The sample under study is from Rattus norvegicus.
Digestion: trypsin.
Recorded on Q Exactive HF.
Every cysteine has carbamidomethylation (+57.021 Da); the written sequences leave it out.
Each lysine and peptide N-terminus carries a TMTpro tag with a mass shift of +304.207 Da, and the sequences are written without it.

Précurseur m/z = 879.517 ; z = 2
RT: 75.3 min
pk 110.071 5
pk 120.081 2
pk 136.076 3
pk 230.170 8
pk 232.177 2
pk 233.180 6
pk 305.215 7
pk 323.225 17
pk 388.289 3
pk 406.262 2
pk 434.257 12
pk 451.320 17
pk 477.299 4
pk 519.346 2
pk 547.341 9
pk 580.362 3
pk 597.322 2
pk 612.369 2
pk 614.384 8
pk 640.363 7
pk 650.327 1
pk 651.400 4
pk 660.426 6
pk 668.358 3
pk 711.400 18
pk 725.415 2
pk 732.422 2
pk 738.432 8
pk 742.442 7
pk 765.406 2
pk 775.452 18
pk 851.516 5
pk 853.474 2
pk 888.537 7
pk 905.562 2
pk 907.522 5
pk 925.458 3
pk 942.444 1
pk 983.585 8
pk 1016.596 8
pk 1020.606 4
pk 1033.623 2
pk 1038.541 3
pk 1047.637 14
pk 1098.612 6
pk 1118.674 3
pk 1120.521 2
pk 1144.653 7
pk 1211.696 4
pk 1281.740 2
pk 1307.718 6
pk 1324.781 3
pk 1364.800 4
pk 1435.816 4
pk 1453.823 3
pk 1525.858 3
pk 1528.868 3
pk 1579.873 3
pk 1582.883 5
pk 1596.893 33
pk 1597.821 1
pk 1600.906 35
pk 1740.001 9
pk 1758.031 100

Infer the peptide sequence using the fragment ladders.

The neutral mass calculated from the precursor m/z 879.517 and charge 2+ is 1757.019 Da.

With water plus a proton (19.018) as the starting point, the y ladder from the C-terminus reads:
y1 451.320: +432.302 = K(+304.21)
y2 614.384: +163.064 = Y
y3 742.442: +128.058 = Q
y5 983.585: +241.143 = a gap that could be L/I + Q
y6 1098.612: +115.027 = D
y7 1211.696: +113.084 = L/I
y8 1324.781: +113.085 = L/I
Between the last y ion and the whole peptide (MH+): 433.25 = E with the terminal +304.21

From a start of one proton (1.007), the b ions read from the N-terminal end:
b1 434.257: +433.250 = E with the terminal +304.21
b2 547.341: +113.084 = L/I
b3 660.426: +113.085 = L/I
b4 775.452: +115.026 = D
b5 888.537: +113.085 = L/I
b6 1016.596: +128.059 = Q
b7 1144.653: +128.057 = Q
b8 1307.718: +163.065 = Y
(MH+ - H2O) less the final b ion: 432.30 = K(+304.21)

Record: peptide EIIDLQQYK, matched; mass 1757.022 Da, calculated. The masses do not tell L from I, so that choice is not read from the ladders.

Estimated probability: 99%
Annotation:
ion	m/z
precursor	1758.031
b4	775.452
y1	451.320
b1	434.257
b2	547.341
b6	1016.596
y5	983.585
y2	614.384
tag ion	305.215
y3	742.442
b5	888.537
b7	1144.653
y6	1098.612
b3	660.426
b8	1307.718
y7	1211.696
y8	1324.781
Imm-Y	136.076
y4-NH3	853.474
y3-NH3	725.415
a1	406.262
a2	519.346